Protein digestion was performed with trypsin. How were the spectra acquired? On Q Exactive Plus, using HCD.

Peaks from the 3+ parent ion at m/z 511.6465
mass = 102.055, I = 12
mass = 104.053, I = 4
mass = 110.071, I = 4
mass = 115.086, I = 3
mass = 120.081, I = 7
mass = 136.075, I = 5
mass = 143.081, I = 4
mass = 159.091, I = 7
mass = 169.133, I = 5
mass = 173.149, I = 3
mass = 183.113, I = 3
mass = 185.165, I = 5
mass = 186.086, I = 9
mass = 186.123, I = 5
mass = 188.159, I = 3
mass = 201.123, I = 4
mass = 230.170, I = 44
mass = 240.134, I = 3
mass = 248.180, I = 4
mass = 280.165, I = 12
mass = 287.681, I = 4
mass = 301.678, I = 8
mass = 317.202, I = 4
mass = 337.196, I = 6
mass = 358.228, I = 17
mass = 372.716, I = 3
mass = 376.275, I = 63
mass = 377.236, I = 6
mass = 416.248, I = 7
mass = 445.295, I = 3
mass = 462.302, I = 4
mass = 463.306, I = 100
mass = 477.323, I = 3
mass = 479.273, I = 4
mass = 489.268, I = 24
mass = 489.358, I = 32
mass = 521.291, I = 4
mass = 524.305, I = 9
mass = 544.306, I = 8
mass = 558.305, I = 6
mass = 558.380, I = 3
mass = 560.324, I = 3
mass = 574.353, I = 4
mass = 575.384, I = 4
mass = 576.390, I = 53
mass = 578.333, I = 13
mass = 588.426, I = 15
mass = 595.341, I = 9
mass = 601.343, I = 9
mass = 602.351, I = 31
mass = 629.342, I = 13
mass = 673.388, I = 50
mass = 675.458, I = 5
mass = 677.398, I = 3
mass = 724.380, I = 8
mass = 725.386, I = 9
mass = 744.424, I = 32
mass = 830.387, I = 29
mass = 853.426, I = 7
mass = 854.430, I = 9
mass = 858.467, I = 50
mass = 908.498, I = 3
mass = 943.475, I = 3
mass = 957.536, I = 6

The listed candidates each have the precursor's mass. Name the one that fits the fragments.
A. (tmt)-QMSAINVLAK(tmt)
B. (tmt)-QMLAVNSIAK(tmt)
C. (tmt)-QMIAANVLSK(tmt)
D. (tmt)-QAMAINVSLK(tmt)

Candidate C, (tmt)-QMIAANVLSK(tmt).

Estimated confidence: 99%
Assignments:
| m/z | ion |
|---|---|
| 104.053 | M immonium |
| 115.086 | AA-CO internal |
| 143.081 | AA internal |
| 183.113 | LS-H2O internal |
| 186.086 | AN internal |
| 201.123 | LS internal |
| 230.170 | whole tag |
| 358.228 | b1 |
| 376.275 | y1 |
| 445.295 | y2-H2O |
| 463.306 | y2 |
| 489.268 | b2 |
| 558.380 | y3-H2O |
| 574.353 | a3 |
| 576.390 | y3 |
| 602.351 | b3 |
| 673.388 | b4 |
| 675.458 | y4 |
| 744.424 | b5 |
| 858.467 | b6 |
| 957.536 | b7 |
Likely interfering peptide: (tmt)-FFAEEVDSK(tmt) (3+), giving b2 524.305, y3 578.333, b3 595.341, y4 677.398, b4 724.380, b5 853.426